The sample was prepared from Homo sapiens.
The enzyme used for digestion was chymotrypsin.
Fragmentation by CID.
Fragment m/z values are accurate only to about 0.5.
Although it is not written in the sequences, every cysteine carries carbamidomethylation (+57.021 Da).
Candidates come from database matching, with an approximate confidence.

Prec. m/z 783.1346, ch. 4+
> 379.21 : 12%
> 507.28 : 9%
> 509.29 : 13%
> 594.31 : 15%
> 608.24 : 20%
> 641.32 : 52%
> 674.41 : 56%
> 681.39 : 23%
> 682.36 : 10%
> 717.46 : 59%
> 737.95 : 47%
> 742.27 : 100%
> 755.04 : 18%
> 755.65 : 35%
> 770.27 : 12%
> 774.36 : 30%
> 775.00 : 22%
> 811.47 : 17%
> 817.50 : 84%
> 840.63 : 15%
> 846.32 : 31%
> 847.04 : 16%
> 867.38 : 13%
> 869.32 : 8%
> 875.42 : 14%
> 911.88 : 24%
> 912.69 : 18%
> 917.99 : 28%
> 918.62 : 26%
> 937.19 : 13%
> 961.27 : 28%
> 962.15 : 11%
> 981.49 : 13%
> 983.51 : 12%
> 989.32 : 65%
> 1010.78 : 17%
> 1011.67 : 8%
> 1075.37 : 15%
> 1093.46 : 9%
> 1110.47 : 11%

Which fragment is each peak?
379.21 y(3)+, 507.28 y(4)+, 594.31 y(5)+, 681.39 y(6)+, 867.38 y(8)+, 981.49 y(9)+, 1110.47 y(10)+, 961.27 b(16)++, 641.32 b(16)+++, 1010.78 b(17)++, 674.41 b(17)+++, 1075.37 b(18)++, 717.46 b(18)+++, 774.36 b(20)+++, 846.32 b(22)+++, 875.42 b(23)+++, 608.24 b(15)+++ or b(5)-H2O+, 911.88 b(15)++ or b(24)-H2O+++, 917.99 b(24)+++ or y(17)-H2O++, 1093.46 y(10)-NH3+ or a(9)+, 682.36 y(6)+ 13C

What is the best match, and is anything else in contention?
IIQDRCPHTRDSTIQVVENGESSQGRF
Estimated confidence: very high, 99%

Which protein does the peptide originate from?
Uromodulin (UMOD, P07911), residues 522 to 548.

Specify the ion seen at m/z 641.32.
The annotation at m/z 641.32 is b(16)+++, which stands for the first 16 residues (IIQDRCPHTRDSTIQV), charge 3+.

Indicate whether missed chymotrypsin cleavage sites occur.
Missed cleavages: none.